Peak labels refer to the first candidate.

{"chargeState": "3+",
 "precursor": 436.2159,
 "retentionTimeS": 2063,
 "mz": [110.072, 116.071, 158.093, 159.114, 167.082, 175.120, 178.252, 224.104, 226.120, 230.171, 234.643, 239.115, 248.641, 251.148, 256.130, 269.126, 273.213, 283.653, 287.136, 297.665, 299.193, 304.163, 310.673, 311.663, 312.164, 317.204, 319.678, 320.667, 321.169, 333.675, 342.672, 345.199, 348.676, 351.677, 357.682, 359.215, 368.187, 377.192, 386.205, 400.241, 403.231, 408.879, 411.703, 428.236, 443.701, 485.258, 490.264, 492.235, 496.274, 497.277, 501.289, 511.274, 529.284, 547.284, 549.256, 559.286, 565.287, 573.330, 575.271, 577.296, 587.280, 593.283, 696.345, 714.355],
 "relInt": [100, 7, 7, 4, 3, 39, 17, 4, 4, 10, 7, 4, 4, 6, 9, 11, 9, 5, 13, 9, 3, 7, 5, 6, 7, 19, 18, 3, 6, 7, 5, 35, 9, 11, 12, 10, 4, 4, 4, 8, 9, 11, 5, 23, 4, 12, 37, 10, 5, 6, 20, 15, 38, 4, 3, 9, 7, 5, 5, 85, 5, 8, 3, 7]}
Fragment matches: y1 +R = 175.120; y2 +E = 304.163; y3 +V = 403.231; y4 +S = 490.264; y5 +S = 577.296; y6 +H = 714.355; y6++ = 357.682; b1 +(tmt)-D = 345.199; b2 +M(ox) = 492.235; b3 +T = 593.283; y1-NH3 = 158.093; y2-NH3 = 287.136; y3-NH3 = 386.205; y5-H2O = 559.286; y6-H2O = 696.345; y6-H2O++ = 348.676; b2-CH4SO = 428.236; b3-CH4SO = 529.284; b3-H2O = 575.271; b6-H2O++ = 443.701; a1 = 317.204; a3 = 565.287; internal TH = 239.115; immonium H = 110.072; intact tag = 230.171
ID: (tmt)-DM(ox)THSSVER
Probability correct: 99%
Theoretical neutral mass: 1305.6186 Da; Precursor error: +5.6 ppm; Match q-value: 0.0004; From protein: Adenylosuccinate lyase (Dhaf_4928, B8G0I6); Location: 303-311; Species: Desulfitobacterium hafniense; Measured neutral mass: 1305.626 Da

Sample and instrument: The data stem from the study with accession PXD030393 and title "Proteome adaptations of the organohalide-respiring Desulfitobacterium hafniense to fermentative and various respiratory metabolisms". The biological source of the sample is Desulfitobacterium hafniense DCB-2. Proteolysis was carried out with trypsin. MS2 spectra: HCD, acquired on Orbitrap Fusion Lumos.